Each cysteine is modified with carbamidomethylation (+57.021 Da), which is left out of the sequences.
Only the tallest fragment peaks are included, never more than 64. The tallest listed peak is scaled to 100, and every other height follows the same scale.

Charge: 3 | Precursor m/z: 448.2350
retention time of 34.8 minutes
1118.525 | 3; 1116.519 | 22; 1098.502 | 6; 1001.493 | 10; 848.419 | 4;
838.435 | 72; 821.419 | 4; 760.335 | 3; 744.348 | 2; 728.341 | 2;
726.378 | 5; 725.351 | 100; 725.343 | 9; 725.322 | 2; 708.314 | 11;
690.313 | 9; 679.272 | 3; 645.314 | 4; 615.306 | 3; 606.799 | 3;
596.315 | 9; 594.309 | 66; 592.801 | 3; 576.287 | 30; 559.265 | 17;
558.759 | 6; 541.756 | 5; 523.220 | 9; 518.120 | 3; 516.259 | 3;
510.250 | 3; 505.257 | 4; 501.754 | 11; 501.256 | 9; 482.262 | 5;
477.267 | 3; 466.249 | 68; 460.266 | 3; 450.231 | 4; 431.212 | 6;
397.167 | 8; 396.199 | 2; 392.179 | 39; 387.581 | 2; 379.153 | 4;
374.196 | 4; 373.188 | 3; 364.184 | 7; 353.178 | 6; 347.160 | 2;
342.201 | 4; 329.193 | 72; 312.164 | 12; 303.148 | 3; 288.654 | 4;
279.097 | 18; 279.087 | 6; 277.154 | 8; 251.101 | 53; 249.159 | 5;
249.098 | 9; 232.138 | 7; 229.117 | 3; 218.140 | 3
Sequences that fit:
1. LLDYLMQHPGR [near certain, 99%]
Modified residues: none
Formula: C60H95N17O16S
Calculated mass: 1341.6863 Da
Mass error: -2.4 ppm
Matched intensity: 80%
Cleavages seen: 9 of 10
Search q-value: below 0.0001
Protein's organism: Caulobacter vibrioides
Measured neutral mass: 1341.683 Da
Residues the ladder does not order: G10-R11
Peak identities: 229.117 is int LD, 232.138 is y2, 249.159 is int YL-CO, 251.101 is int DY-CO, 277.154 is int YL, 279.097 is int DY, 312.164 is y3-NH3, 329.193 is y3, 342.201 is b3, 373.188 is int LMQ, 392.179 is int LDY, 466.249 is y4, 477.267 is a4, 501.256 is y8++, 501.754 is y8++ isotope, 505.257 is b4, 510.250 is int LMQH, 523.220 is int DYLM, 558.759 is y9++, 576.287 is b10-NH3++, 594.309 is y5, 606.799 is y10-NH3++, 615.306 is y10++, 708.314 is y6-NH3, 725.351 is y6, 821.419 is y7-NH3, 838.435 is y7, 1001.493 is y8, 1098.502 is y9-H2O, 1116.519 is y9

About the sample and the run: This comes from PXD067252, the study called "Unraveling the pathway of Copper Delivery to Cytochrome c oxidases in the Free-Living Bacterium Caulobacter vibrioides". The biological source of the sample is Caulobacter vibrioides NA1000. Sample details: strain: NA1000; material: whole cells. Digested with trypsin. The mass spectrometer was timsTOF Pro.